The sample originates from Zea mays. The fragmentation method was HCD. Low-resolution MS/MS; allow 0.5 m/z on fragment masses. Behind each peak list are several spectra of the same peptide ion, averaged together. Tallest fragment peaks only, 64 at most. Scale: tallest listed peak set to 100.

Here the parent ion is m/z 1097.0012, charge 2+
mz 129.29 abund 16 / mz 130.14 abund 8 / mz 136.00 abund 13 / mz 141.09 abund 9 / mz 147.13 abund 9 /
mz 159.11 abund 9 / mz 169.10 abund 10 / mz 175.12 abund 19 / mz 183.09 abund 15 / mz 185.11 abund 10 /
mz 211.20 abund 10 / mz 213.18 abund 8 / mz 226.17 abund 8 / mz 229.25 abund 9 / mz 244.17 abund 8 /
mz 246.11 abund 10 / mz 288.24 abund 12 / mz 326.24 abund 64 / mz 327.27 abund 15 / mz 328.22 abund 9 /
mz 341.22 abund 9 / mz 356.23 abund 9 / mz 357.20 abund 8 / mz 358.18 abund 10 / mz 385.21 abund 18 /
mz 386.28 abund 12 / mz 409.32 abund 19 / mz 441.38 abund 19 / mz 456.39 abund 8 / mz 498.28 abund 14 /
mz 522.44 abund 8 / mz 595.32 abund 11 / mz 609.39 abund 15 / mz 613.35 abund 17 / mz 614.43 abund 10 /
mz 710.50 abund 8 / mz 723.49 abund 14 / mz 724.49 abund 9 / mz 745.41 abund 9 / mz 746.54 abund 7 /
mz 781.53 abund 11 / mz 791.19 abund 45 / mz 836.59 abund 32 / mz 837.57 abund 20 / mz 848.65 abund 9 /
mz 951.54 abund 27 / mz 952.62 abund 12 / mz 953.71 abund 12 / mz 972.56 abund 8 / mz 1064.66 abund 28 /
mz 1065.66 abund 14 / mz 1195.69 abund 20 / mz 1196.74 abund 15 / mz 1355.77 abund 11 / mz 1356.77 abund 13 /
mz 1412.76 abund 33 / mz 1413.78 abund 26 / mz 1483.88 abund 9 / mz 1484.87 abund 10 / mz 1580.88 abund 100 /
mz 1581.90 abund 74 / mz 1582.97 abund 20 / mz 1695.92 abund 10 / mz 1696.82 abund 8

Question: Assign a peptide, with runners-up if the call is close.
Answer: {"GDDPLDPAGC[Carbamidomethyl]MLDLNSIYAR": "very high"}

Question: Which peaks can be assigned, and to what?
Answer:
- y14, 1580.88
- y14 13C, 1581.90
- y14^2+, 791.19
- y12, 1412.76
- y7, 836.59
- y9, 1064.66
- y8, 951.54
- y12 13C, 1413.78
- y7 13C, 837.57
- y10, 1195.69
- y1, 175.12
- y3, 409.32
- b4, 385.21
- b6, 613.35
- y5, 609.39
- y10 13C, 1196.74
- b5, 498.28
- y9 13C, 1065.66
- y6, 723.49
- b3, 288.24
- y8 13C, 952.62
- b8, 781.53
- y11, 1355.77
- b6-H2O, 595.32
- y13 13C, 1484.87
- y15, 1695.92
- y2, 246.11
- y13, 1483.88
- y15^2+, 848.65
- y2-NH3, 229.25
- y15 13C, 1696.82
- y4, 522.44
- b7, 710.50

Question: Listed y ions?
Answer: y1, y2, y3, y4, y5, y6, y7, y8, y9, y10, y11, y12, y13, y14 and y15.